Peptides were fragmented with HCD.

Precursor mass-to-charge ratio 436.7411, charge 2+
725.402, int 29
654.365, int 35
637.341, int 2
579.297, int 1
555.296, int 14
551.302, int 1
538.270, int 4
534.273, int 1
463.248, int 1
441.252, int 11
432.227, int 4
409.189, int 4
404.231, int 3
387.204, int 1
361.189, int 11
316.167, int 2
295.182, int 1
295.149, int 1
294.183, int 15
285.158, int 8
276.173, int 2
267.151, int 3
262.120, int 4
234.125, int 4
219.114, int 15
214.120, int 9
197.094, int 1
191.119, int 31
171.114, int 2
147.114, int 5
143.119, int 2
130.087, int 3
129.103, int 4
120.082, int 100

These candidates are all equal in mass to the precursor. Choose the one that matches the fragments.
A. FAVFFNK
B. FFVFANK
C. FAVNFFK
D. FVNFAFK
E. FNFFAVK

FAVNFFK (C). Matches (b and y ions) = 5 for A, 3 for B, 9 for C, 5 for D and 4 for E.

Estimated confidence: near certain
Peaks accounted for:
* 147.114 = y1
* 294.183 = y2
* 441.252 = y3
* 555.296 = y4
* 654.365 = y5
* 725.402 = y6
* 219.114 = b2
* 432.227 = b4
* 579.297 = b5
* 129.103 = y1-H2O
* 130.087 = y1-NH3
* 276.173 = y2-H2O
* 538.270 = y4-NH3
* 637.341 = y5-NH3
* 191.119 = a2
* 404.231 = a4
* 551.302 = a5
* 143.119 = int. AV-CO
* 171.114 = int. AV
* 214.120 = int. VN
* 234.125 = int. NF-CO
* 262.120 = int. NF
* 285.158 = int. AVN
* 361.189 = int. VNF
* 409.189 = int. NFF
* 120.082 = imm F